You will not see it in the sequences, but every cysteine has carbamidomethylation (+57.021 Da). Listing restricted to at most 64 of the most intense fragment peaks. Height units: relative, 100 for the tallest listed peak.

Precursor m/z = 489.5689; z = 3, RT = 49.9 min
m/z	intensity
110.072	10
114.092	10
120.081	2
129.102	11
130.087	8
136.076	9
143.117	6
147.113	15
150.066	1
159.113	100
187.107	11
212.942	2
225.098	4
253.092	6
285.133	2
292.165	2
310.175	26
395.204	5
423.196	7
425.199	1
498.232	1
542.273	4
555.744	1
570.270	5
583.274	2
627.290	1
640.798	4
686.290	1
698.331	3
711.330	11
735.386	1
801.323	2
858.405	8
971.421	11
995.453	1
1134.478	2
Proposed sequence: SVGIDHFGASADYK (prob. 99%)
Mods: none
Calculated monoisotopic mass: 1465.6838 Da
Bond coverage: 9 of 13
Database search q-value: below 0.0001
Order not shown by the fragments: S1-V2, G3-I4, G8-A9, S10-A11
Fragment assignments:
147.113  y1 +K
310.175  y2 +Y
425.199  y3 +D
583.274  y5 +SA
711.330  y7 +GA
858.405  y8 +F
995.453  y9 +H
498.232  y9(2+)
555.744  y10(2+) +D
640.798  y12(2+) +GI
187.107  b2 +SV
129.102  y1-H2O
130.087  y1-NH3
292.165  y2-H2O
159.113  a2
225.098  DH-CO internal
253.092  DH internal
285.133  HF internal
423.196  GIDH internal
110.072  imm. H
120.081  imm. F
136.076  imm. Y

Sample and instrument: This sample is of Microbacterium sp. origin. Experimental condition: strain: Viu2A. Proteins were proteolysed with trypsin. The spectra were recorded on Q Exactive HF.